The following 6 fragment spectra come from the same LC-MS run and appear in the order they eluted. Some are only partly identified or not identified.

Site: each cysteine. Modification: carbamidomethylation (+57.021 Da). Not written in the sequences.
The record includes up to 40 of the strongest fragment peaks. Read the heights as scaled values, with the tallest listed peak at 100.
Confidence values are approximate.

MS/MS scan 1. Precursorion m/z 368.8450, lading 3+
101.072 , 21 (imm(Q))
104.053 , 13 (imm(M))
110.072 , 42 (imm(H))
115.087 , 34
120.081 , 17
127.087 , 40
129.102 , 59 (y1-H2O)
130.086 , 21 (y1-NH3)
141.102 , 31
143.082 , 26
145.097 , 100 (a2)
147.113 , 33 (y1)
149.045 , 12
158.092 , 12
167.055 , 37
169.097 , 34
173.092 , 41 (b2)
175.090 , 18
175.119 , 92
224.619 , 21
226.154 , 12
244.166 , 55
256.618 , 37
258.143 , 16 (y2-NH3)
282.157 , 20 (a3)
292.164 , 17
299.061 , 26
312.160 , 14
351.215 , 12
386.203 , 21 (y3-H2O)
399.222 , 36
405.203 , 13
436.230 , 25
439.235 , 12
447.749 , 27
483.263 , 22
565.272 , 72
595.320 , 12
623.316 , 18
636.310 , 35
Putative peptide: ATHMM(ox)LEQK
Confidence: 65%
Other possibilities: ATHM(ox)MLEQK (25%)

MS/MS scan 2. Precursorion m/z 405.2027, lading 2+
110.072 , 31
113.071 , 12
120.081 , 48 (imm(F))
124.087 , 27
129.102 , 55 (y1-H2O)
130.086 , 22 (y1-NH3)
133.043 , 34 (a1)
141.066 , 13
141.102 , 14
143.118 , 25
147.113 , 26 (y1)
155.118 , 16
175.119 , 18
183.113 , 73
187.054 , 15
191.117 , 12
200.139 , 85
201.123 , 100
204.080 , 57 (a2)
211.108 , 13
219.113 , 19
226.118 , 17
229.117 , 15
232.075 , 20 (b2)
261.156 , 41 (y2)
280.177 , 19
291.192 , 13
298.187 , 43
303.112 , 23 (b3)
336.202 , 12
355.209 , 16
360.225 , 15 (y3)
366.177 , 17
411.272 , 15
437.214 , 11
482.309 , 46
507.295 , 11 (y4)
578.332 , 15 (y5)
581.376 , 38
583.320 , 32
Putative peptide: CAAFVNK
Confidence: 99%

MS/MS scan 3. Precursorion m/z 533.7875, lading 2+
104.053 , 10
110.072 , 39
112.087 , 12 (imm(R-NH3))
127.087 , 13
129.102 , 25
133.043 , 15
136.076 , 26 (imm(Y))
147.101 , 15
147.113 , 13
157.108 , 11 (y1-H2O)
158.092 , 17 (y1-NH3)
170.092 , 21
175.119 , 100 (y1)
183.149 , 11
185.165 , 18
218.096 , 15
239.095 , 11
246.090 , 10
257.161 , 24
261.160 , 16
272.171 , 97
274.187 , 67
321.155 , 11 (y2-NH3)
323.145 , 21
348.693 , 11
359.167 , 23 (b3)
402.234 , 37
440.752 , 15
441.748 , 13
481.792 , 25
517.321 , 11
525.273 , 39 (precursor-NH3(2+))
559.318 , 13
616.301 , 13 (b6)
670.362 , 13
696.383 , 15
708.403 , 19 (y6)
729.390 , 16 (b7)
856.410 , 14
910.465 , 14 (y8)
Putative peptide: RSDVSALYR
Confidence: 99%

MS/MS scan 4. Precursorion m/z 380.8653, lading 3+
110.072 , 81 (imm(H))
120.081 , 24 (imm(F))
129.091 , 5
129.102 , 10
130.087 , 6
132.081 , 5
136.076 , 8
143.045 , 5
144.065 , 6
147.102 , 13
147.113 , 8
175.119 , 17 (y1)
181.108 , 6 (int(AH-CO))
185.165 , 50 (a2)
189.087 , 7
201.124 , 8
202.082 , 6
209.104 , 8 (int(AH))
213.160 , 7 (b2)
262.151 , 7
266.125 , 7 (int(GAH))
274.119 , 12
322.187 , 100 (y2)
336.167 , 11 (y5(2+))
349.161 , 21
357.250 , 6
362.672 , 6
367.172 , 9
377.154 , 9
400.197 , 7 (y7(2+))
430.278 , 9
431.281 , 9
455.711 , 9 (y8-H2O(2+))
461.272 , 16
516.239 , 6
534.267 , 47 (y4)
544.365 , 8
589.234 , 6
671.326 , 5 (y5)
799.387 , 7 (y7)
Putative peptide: LVEGAHPDFR
Confidence: 99%

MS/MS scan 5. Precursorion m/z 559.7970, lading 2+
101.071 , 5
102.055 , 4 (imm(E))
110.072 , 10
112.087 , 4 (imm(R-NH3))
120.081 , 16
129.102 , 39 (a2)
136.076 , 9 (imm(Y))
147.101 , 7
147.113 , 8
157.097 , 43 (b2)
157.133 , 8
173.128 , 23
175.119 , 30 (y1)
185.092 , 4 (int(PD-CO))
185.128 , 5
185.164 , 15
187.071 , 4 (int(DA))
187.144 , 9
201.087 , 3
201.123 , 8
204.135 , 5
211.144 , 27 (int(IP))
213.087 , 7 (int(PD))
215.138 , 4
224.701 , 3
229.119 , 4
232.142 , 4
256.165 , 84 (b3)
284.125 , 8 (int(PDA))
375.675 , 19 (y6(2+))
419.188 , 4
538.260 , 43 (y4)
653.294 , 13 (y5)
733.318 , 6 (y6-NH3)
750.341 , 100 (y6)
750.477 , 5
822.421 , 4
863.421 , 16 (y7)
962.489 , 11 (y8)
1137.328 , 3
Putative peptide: GVVIPDAYER
Confidence: 99%

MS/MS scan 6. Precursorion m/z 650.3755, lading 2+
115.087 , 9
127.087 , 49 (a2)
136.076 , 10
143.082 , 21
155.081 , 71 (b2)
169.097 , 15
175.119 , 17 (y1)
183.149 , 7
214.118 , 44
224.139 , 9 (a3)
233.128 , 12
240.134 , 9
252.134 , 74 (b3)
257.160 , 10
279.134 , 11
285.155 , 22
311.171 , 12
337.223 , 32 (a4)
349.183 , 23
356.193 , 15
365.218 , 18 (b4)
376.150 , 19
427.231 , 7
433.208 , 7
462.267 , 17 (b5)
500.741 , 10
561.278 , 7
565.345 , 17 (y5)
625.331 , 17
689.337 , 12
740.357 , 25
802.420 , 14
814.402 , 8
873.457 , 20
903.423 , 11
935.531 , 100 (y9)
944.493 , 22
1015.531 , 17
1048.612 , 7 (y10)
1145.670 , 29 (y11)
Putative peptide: GPPLPTATPPVPR
Confidence: 98%

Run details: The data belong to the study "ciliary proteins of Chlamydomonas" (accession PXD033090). The material is from Chlamydomonas reinhardtii. The sample was digested using trypsin. Setup: Q Exactive HF, HCD.